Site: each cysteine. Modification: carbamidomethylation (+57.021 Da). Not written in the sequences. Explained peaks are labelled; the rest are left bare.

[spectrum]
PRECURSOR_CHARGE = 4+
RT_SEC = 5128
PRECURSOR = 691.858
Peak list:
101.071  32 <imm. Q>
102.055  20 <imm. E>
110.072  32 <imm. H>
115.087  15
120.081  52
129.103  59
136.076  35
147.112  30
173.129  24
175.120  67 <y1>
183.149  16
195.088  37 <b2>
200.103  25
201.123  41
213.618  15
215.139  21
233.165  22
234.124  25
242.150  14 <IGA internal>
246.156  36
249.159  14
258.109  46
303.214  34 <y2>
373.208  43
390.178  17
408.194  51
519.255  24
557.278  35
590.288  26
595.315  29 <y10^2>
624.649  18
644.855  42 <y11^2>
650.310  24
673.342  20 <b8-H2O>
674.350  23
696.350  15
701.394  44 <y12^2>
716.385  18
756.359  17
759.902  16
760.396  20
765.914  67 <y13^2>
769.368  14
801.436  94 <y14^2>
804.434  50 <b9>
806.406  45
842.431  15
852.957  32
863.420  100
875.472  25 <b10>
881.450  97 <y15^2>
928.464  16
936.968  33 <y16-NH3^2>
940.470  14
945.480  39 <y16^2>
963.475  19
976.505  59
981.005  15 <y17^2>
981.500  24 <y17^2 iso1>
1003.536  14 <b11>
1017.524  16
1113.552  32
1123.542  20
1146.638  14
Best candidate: GHPIGATGLAQCAELVSQLRGESEKR [probable]
Formula: C115H194N38O39S
Monoisotopic mass: 2763.4086 Da
Intensity explained: 41%
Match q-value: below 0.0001

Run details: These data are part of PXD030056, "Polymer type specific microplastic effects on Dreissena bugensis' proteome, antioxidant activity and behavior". Sample from Dreissena rostriformis bugensis. Digestive gland lysed in urea/thiourea/CHAPS buffer, sonicated, reduced, alkylated and trypsin-digested in solution; nano-LC on PepMap C18 (50 cm) with 170 min gradient; Q Exactive HF-X data-dependent acquisition, top 15. enzyme=trypsin. Instrument | Q Exactive HF-X.